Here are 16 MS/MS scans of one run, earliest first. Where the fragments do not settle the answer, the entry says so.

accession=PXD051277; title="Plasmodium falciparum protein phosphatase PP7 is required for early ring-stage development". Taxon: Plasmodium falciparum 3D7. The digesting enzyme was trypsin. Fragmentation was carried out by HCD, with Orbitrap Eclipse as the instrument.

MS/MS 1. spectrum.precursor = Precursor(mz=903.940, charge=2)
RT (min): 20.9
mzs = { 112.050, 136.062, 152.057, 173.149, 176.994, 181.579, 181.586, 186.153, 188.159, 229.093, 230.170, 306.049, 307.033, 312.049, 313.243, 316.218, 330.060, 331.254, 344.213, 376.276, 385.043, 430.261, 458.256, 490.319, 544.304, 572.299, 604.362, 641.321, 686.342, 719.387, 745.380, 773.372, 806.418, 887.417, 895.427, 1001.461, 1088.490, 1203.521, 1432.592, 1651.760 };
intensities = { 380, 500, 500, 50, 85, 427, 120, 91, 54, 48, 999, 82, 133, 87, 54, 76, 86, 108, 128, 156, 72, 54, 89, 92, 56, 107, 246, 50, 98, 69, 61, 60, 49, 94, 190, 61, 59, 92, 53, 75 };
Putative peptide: [+229.1629]-NNNNSNNSDNNK[+229.1629]
Certainty: high, 99%
Mods: a TMT 6/10/11-plex tag on the N-terminus and a TMT 6/10/11-plex tag on K12 | Chemical formula: C64[13C]8H117N23[15N]2O29
Interpreted peaks: {"intact tag": 230.170, "a1": 316.218, "b1": 344.213, "y1": 376.276, "a2": 430.261, "b2": 458.256, "y2": 490.319, "a3": 544.304, "b3": 572.299, "y3": 604.362, "b4": 686.342, "y4": 719.387, "a5": 745.380, "b5": 773.372, "y5": 806.418, "b6": 887.417, "prec-NH3²⁺": 895.427, "b7": 1001.461, "b8": 1088.490, "b9": 1203.521}

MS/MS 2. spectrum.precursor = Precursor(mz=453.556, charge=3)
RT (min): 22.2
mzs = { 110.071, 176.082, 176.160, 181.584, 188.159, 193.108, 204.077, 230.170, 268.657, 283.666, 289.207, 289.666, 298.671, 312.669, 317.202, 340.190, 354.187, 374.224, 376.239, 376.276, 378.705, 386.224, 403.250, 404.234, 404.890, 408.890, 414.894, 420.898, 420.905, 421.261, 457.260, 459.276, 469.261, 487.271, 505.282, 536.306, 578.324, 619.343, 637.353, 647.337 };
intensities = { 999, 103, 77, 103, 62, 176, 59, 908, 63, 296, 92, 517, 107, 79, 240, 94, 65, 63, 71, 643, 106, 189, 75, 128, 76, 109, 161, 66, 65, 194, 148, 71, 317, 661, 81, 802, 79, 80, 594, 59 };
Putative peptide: [+229.1629]-SST[+79.9663]HTC[+57.0215]K[+229.1629]
Certainty: low, 50%
Not ruled out: [+229.1629]-SSTHT[+79.9663]C[+57.0215]K[+229.1629] (low, 40%); [+229.1629]-SS[+79.9663]THTC[+57.0215]K[+229.1629] (very low, 10%)
Interpreted peaks under the best match: {"imm H": 110.071, "intact tag": 230.170, "y2²⁺": 268.657, "a1": 289.207, "b4-H3PO4²⁺": 312.669, "b1": 317.202, "a2": 376.239, "y1": 376.276, "y4-H2O²⁺": 378.705, "b2-H2O": 386.224, "b2": 404.234, "prec-H3PO4³⁺": 420.898, "b3-H3PO4": 487.271, "y2": 536.306, "y3-H2O": 619.343, "y3": 637.353}

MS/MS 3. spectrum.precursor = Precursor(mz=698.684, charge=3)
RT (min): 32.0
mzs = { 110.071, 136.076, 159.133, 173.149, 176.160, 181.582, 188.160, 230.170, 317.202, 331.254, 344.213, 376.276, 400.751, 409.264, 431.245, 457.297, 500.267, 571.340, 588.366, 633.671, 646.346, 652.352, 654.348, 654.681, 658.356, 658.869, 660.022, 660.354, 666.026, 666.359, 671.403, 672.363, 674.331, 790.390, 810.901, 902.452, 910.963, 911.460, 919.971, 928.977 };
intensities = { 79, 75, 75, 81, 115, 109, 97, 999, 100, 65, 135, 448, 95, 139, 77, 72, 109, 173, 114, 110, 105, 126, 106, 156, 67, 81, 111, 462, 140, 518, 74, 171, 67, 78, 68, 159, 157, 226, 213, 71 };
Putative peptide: [+229.1629]-SNS[+79.9663]SSIYNDRERK[+229.1629]
Certainty: medium, 65%
Not ruled out: [+229.1629]-SNSS[+79.9663]SIYNDRERK[+229.1629] (very low, 15%); [+229.1629]-SNSSS[+79.9663]IYNDRERK[+229.1629] (very low, 15%)
Interpreted peaks under the best match: {"imm Y": 136.076, "intact tag": 230.170, "b1": 317.202, "y1": 376.276, "y4-NH3²⁺": 400.751, "y4²⁺": 409.264, "b2": 431.245, "b3-H3PO4": 500.267, "prec-H3PO4³⁺": 666.026, "b5-H3PO4": 674.331, "b12-H3PO4²⁺": 810.901}

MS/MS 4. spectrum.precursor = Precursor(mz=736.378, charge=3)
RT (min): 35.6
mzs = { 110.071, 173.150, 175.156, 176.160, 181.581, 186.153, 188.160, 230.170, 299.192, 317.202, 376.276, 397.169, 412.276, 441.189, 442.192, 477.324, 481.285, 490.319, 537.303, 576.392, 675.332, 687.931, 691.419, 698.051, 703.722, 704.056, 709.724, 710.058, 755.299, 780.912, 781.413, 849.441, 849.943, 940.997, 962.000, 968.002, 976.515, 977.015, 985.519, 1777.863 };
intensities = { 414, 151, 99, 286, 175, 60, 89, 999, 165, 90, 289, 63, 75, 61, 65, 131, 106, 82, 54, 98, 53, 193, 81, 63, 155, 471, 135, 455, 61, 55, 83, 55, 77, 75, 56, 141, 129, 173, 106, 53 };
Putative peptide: [+229.1629]-S[+79.9663]LHNEQVENRDVTK[+229.1629]
Certainty: high, 99%
Mods: a TMT 6/10/11-plex tag on the N-terminus, phosphorylation on S1 and a TMT 6/10/11-plex tag on K14 | Chemical formula: C84[13C]8H154N25[15N]2O33P
Interpreted peaks: {"imm H": 110.071, "intact tag": 230.170, "y1": 376.276, "b1": 397.169, "b2-H3PO4": 412.276, "y2": 477.324, "y6²⁺": 481.285, "y3": 576.392, "y4": 691.419, "prec-H3PO4³⁺": 703.722, "y11²⁺": 780.912, "y11²⁺ 13C": 781.413, "y12²⁺": 849.441, "y12²⁺ 13C": 849.943}

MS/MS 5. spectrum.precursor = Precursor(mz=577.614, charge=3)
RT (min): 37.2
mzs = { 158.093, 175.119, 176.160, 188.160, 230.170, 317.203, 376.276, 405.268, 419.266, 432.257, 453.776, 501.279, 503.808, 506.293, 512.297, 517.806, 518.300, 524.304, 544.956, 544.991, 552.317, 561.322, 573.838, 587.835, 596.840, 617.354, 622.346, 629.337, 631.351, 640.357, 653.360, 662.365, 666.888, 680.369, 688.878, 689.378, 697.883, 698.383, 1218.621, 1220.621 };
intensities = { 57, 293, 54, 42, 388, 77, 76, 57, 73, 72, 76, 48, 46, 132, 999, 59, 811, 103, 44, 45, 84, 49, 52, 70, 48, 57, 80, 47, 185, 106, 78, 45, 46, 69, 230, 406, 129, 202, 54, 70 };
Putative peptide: [+229.1629]-SYK[+229.1629]S[+79.9663]QSAS[+79.9663]VR
Certainty: low, 55%
Not ruled out: [+229.1629]-SYK[+229.1629]S[+79.9663]QS[+79.9663]ASVR (low, 45%)
Interpreted peaks under the best match: {"y1-NH3": 158.093, "y1": 175.119, "intact tag": 230.170, "b1": 317.203, "b3²⁺": 419.266, "b4-H3PO4²⁺": 453.776, "y5-H3PO4": 501.279, "b5-H3PO4²⁺": 517.806, "prec-H3PO4³⁺": 544.956, "b6-H3PO4²⁺": 561.322, "b7-H3PO4²⁺": 596.840, "y6-H3PO4": 629.337}

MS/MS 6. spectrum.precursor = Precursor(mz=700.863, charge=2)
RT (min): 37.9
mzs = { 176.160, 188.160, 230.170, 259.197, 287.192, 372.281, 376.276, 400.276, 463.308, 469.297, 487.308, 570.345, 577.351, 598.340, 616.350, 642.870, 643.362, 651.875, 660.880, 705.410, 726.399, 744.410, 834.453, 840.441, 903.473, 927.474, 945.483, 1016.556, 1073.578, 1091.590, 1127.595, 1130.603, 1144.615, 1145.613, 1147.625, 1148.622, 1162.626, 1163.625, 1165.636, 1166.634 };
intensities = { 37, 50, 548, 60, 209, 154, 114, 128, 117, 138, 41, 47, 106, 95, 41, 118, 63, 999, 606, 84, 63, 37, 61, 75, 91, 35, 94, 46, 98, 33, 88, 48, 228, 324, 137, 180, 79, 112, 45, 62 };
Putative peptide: [+229.1629]-GLS[+79.9663]EQNSK[+229.1629]
Certainty: high, 99%
Mods: a TMT 6/10/11-plex tag on the N-terminus, phosphorylation on S3 and a TMT 6/10/11-plex tag on K8 | Chemical formula: C50[13C]8H100N13[15N]2O22P
Interpreted peaks: {"intact tag": 230.170, "a1": 259.197, "b1": 287.192, "a2": 372.281, "y1": 376.276, "b2": 400.276, "y2": 463.308, "b3-H3PO4": 469.297, "y3": 577.351, "b4-H3PO4": 598.340, "prec-H3PO4²⁺": 651.875, "y4": 705.410, "b5-H3PO4": 726.399, "y5": 834.453, "b6-H3PO4": 840.441, "y6-H3PO4": 903.473, "b7-H3PO4": 927.474, "y7-H3PO4": 1016.556}

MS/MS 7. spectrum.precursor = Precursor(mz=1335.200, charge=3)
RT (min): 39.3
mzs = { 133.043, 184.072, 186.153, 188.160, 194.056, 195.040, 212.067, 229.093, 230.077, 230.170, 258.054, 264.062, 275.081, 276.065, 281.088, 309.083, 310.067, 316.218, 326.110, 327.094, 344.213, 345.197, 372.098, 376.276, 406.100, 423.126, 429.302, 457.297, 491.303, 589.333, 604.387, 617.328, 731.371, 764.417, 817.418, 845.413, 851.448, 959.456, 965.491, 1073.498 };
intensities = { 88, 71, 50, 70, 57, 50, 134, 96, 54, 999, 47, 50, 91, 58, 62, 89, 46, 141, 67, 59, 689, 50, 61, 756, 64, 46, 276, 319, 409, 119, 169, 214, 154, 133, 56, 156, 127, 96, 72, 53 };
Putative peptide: [+229.1629]-NIC[+57.0215]NNNNNDC[+57.0215]NNNNDC[+57.0215]NNNNDC[+57.0215]NNSC[+57.0215]IDK[+229.1629]
Certainty: fairly high, 90%
Mods: a TMT 6/10/11-plex tag on the N-terminus, carbamidomethylation on C3, carbamidomethylation on C10, carbamidomethylation on C16, carbamidomethylation on C22, carbamidomethylation on C26 and a TMT 6/10/11-plex tag on K29 | Chemical formula: C142[13C]8H237N53[15N]2O64S5
Interpreted peaks: {"imm C(cam)": 133.043, "internal-NN": 229.093, "internal-ND": 230.077, "intact tag": 230.170, "internal-C[+57.0215]N": 275.081, "internal-DC[+57.0215]": 276.065, "a1": 316.218, "b1": 344.213, "y1": 376.276, "a2": 429.302, "b2": 457.297, "y2": 491.303, "a3": 589.333, "y3": 604.387, "b3": 617.328, "b4": 731.371, "y4": 764.417, "a5": 817.418, "b5": 845.413, "y5": 851.448, "b6": 959.456, "y6": 965.491, "b7": 1073.498}

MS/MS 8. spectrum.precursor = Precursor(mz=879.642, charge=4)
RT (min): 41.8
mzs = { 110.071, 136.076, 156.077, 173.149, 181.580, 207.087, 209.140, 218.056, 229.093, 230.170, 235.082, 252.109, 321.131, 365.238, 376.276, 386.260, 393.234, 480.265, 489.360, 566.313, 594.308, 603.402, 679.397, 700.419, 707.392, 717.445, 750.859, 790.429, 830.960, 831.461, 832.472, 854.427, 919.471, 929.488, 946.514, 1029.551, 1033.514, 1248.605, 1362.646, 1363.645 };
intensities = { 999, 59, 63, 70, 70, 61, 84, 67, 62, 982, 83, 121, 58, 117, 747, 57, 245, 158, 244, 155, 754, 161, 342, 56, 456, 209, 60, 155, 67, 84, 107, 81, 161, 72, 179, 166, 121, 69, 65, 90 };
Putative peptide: [+229.1629]-YSNIM[+15.9949]ENTNNHVNNNS[+79.9663]NHM[+15.9949]NDNNIK[+229.1629]
Certainty: low, 50%
Not ruled out: [+229.1629]-YSNIM[+15.9949]ENT[+79.9663]NNHVNNNSNHM[+15.9949]NDNNIK[+229.1629] (low, 40%)
Interpreted peaks under the best match: {"imm H": 110.071, "imm Y": 136.076, "internal-NN": 229.093, "intact tag": 230.170, "internal-NH": 252.109, "a1": 365.238, "y1": 376.276, "b1": 393.234, "b2": 480.265, "y2": 489.360, "a3": 566.313, "b3": 594.308, "y3": 603.402, "a4": 679.397, "y4-NH3": 700.419, "b4": 707.392, "y4": 717.445, "b5-CH4SO": 790.429, "y5": 832.472, "b5": 854.427, "b6-CH4SO": 919.471, "y6-NH3": 929.488, "y6": 946.514, "y7-CH4SO": 1029.551, "b7-CH4SO": 1033.514, "b9-CH4SO": 1248.605, "b10-CH4SO": 1362.646, "b10-CH4SO 13C": 1363.645}

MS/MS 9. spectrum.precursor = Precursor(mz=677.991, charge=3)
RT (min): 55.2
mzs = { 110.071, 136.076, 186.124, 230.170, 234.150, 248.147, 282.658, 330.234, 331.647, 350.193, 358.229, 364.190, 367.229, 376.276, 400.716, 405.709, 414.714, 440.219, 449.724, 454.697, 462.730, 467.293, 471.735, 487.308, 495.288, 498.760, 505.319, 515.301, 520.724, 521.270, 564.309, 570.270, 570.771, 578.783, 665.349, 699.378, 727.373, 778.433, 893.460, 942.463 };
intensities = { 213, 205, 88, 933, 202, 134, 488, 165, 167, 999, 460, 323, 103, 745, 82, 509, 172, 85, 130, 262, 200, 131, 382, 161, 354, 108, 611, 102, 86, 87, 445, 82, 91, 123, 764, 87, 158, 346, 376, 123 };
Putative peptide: [+229.1629]-QHS[+79.9663]YTNVDLC[+57.0215]EK[+229.1629]
Certainty: high, 99%
Mods: a TMT 6/10/11-plex tag on the N-terminus, phosphorylation on S3, carbamidomethylation on C10 and a TMT 6/10/11-plex tag on K12 | Chemical formula: C78[13C]8H137N20[15N]2O30PS
Interpreted peaks: {"imm H": 110.071, "imm Y": 136.076, "intact tag": 230.170, "b2²⁺": 248.147, "b3-H3PO4²⁺": 282.658, "a1": 330.234, "b3²⁺": 331.647, "b1": 358.229, "b4-H3PO4²⁺": 364.190, "y1": 376.276, "b5-H3PO4²⁺": 414.714, "b5-H2O²⁺": 454.697, "a2": 467.293, "b6-H3PO4²⁺": 471.735, "y2-H2O": 487.308, "b2": 495.288, "y2": 505.319, "b6²⁺": 520.724, "b7-H3PO4²⁺": 521.270, "b3-H3PO4": 564.309, "b8-H3PO4²⁺": 578.783, "y3": 665.349, "b4-H3PO4": 727.373, "y4": 778.433, "y5": 893.460, "b6-H3PO4": 942.463}

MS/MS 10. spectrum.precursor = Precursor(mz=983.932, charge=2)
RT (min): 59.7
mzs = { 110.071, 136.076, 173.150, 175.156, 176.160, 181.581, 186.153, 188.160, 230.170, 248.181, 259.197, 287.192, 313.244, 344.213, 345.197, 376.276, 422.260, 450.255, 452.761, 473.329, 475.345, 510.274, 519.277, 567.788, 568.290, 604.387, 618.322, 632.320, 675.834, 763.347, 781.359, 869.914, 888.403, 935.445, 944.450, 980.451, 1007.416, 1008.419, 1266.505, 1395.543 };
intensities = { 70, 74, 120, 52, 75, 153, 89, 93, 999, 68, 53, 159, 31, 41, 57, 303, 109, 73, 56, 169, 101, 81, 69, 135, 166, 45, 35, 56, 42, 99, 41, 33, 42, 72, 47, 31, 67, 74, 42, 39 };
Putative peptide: [+229.1629]-GYS[+79.9663]EDEDEEEVK[+229.1629]
Certainty: high, 99%
Mods: a TMT 6/10/11-plex tag on the N-terminus, phosphorylation on S3 and a TMT 6/10/11-plex tag on K12 | Chemical formula: C74[13C]8H126N15[15N]2O36P
Interpreted peaks: {"imm Y": 136.076, "intact tag": 230.170, "a1": 259.197, "b1": 287.192, "y1": 376.276, "a2": 422.260, "b2": 450.255, "y2": 475.345, "b3-H3PO4": 519.277, "y3": 604.387, "b5-H3PO4": 763.347, "b7-H3PO4": 1007.416, "b7-H3PO4 13C": 1008.419}

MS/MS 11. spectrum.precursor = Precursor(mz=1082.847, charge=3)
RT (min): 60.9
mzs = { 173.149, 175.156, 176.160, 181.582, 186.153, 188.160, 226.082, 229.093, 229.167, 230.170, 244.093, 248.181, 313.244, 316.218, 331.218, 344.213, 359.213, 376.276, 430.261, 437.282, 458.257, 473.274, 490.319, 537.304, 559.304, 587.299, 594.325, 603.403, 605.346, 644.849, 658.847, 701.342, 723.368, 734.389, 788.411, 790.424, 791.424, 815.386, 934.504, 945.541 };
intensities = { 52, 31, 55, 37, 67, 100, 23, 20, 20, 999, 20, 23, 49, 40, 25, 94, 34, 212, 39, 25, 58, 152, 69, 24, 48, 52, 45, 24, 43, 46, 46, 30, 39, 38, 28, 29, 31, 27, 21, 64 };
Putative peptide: [+229.1629]-NNENNNNDNNVEK[+229.1629]DS[+79.9663]FNEINK[+229.1629]
Certainty: fairly high, 90%
Mods: a TMT 6/10/11-plex tag on the N-terminus, a TMT 6/10/11-plex tag on K13, phosphorylation on S15 and a TMT 6/10/11-plex tag on K21 | Chemical formula: C122[13C]12H212N36[15N]3O52P
Interpreted peaks: {"intact tag": 230.170, "a1": 316.218, "b1": 344.213, "y1": 376.276, "a2": 430.261, "b2": 458.257, "y2": 490.319, "a3": 559.304, "b3": 587.299, "y3": 603.403, "b4": 701.342, "b5": 815.386}

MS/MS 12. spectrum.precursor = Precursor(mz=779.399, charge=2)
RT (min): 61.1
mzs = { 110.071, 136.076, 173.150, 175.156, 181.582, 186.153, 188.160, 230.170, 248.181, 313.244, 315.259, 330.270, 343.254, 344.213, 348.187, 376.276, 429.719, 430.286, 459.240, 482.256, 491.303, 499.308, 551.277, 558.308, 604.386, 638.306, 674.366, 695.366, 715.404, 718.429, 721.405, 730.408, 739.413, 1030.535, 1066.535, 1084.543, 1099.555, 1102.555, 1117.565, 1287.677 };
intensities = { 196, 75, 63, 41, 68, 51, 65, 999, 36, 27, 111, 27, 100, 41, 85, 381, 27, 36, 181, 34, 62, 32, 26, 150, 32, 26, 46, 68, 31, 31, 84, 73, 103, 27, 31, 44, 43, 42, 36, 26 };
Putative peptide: [+229.1629]-ISS[+79.9663]NENLDK[+229.1629]
Certainty: high, 98%
Mods: a TMT 6/10/11-plex tag on the N-terminus, phosphorylation on S3 and a TMT 6/10/11-plex tag on K9 | Chemical formula: C57[13C]8H111N14[15N]2O25P
Interpreted peaks: {"intact tag": 230.170, "a1": 315.259, "b1": 343.254, "y1": 376.276, "b2": 430.286, "y2": 491.303, "b3-H3PO4": 499.308, "y3": 604.386, "y4": 718.429, "prec-H3PO4²⁺": 730.408, "y7-H3PO4": 1030.535, "b8-H3PO4": 1084.543, "y8-H3PO4": 1117.565}

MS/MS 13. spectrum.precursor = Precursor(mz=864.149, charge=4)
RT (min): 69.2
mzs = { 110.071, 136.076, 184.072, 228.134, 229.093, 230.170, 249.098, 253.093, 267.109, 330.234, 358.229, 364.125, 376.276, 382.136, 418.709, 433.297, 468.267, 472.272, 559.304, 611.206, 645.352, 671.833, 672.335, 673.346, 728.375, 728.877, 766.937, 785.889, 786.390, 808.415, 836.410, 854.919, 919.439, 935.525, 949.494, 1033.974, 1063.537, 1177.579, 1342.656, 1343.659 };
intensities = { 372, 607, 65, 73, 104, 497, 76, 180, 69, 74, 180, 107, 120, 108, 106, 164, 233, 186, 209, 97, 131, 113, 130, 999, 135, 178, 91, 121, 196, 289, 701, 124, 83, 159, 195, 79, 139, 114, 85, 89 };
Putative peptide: [+229.1629]-QNSNYINNINDEHDIYEDNYS[+79.9663]RGK[+229.1629]
Certainty: high, 99%
Mods: a TMT 6/10/11-plex tag on the N-terminus, phosphorylation on S21 and a TMT 6/10/11-plex tag on K24 | Chemical formula: C138[13C]8H220N39[15N]2O54P
Interpreted peaks: {"imm H": 110.071, "imm Y": 136.076, "internal-IN": 228.134, "internal-NN": 229.093, "intact tag": 230.170, "internal-EH-H2O": 249.098, "internal-HD": 253.093, "internal-EH": 267.109, "a1": 330.234, "b1": 358.229, "internal-DEH-H2O": 364.125, "y1": 376.276, "internal-DEH": 382.136, "y2": 433.297, "y6-H3PO4²⁺": 468.267, "b2": 472.272, "b3": 559.304, "a4": 645.352, "y9-H3PO4²⁺": 671.833, "y9-H3PO4²⁺ 13C": 672.335, "b4": 673.346, "y10-H3PO4²⁺": 728.375, "y10-H3PO4²⁺ 13C": 728.877, "y11-H3PO4²⁺": 785.889, "y11-H3PO4²⁺ 13C": 786.390, "a5": 808.415, "b5": 836.410, "y6-H3PO4": 935.525, "b6": 949.494, "b7": 1063.537, "b8": 1177.579, "y9-H3PO4": 1342.656, "y9-H3PO4 13C": 1343.659}

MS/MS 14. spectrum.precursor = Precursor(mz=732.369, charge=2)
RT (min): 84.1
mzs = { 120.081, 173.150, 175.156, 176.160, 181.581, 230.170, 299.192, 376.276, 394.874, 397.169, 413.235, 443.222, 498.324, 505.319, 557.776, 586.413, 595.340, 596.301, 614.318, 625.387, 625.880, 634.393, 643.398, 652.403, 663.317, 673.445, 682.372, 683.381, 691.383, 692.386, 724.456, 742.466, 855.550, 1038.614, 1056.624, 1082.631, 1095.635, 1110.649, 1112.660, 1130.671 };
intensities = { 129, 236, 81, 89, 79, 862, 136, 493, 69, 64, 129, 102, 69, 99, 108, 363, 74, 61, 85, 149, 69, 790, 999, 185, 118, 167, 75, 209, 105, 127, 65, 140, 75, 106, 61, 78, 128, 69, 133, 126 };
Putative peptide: [+229.1629]-S[+79.9663]NLS[+79.9663]SPIK[+229.1629]
Certainty: fairly high, 90%
Not ruled out: [+229.1629]-S[+79.9663]NLSS[+79.9663]PIK[+229.1629] (very low, 10%)
Mods: a TMT 6/10/11-plex tag on the N-terminus, phosphorylation on S1, phosphorylation on S4 and a TMT 6/10/11-plex tag on K8 | Chemical formula: C52[13C]8H106N12[15N]2O23P2
Interpreted peaks under the best match: {"intact tag": 230.170, "y1": 376.276, "b1": 397.169, "b2-H3PO4": 413.235, "y3": 586.413, "a3": 596.301, "y4": 673.445, "prec-H3PO4²⁺": 683.381, "y5-H3PO4": 742.466, "y6-H3PO4": 855.550}

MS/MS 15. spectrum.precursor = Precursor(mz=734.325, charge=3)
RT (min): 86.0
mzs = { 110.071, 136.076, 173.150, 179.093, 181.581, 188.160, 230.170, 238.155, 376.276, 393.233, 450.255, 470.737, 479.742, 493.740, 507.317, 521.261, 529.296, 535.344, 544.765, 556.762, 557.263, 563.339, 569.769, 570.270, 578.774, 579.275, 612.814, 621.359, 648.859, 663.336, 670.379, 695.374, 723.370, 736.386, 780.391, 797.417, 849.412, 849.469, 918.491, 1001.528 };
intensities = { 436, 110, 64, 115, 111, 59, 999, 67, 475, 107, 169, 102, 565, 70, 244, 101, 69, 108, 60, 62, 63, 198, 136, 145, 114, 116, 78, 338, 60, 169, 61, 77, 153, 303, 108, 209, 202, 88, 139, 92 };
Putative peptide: [+229.1629]-YGLC[+57.0215]GS[+79.9663]HTS[+79.9663]IDNMK[+229.1629]
Certainty: fairly high, 90%
Not ruled out: [+229.1629]-YGLC[+57.0215]GS[+79.9663]HT[+79.9663]SIDNMK[+229.1629] (very low, 5%)
Mods: a TMT 6/10/11-plex tag on the N-terminus, carbamidomethylation on C4, phosphorylation on S6, phosphorylation on S9 and a TMT 6/10/11-plex tag on K14 | Chemical formula: C81[13C]8H145N21[15N]2O33P2S2
Interpreted peaks under the best match: {"imm H": 110.071, "imm Y": 136.076, "intact tag": 230.170, "y1": 376.276, "b1": 393.233, "b2": 450.255, "b7-H3PO4²⁺": 493.740, "y2": 507.317, "a3": 535.344, "b3": 563.339, "y3": 621.359, "a4": 695.374, "b4": 723.370, "y4": 736.386, "b5": 780.391, "b6-H3PO4": 849.412, "y5": 849.469, "y6-H3PO4": 918.491}

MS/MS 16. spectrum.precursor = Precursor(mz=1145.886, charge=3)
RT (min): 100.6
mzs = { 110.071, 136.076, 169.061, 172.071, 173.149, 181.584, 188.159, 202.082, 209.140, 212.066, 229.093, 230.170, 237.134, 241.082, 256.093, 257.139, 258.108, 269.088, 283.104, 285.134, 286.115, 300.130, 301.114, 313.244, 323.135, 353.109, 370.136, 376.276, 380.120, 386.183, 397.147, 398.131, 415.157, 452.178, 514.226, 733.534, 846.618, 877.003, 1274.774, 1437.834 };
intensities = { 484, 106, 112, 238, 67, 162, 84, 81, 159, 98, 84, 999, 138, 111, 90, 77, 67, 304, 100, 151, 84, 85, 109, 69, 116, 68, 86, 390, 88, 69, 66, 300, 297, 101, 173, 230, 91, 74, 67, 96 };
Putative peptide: [+42.0106]-SGNNVQEEDSTFHVSNLYS[+79.9663]ETEIK[+229.1629]K[+229.1629]
Certainty: low, 55%
Not ruled out: [+42.0106]-SGNNVQEEDSTFHVSNLYSET[+79.9663]EIK[+229.1629]K[+229.1629] (very low, 35%)
Interpreted peaks under the best match: {"imm H": 110.071, "imm Y": 136.076, "b2-H2O": 169.061, "internal-GN": 172.071, "internal-SN": 202.082, "internal-HV-CO": 209.140, "internal-NN": 229.093, "intact tag": 230.170, "internal-HV": 237.134, "internal-FH-CO": 257.139, "internal-QE": 258.108, "b3-H2O": 283.104, "internal-FH": 285.134, "internal-GNN": 286.115, "b3": 301.114, "y1": 376.276, "internal-TFH": 386.183, "b4-H2O": 397.147, "b4-NH3": 398.131, "b4": 415.157, "b5": 514.226, "y2": 733.534, "y3": 846.618, "y7-H3PO4": 1274.774, "y8-H3PO4": 1437.834}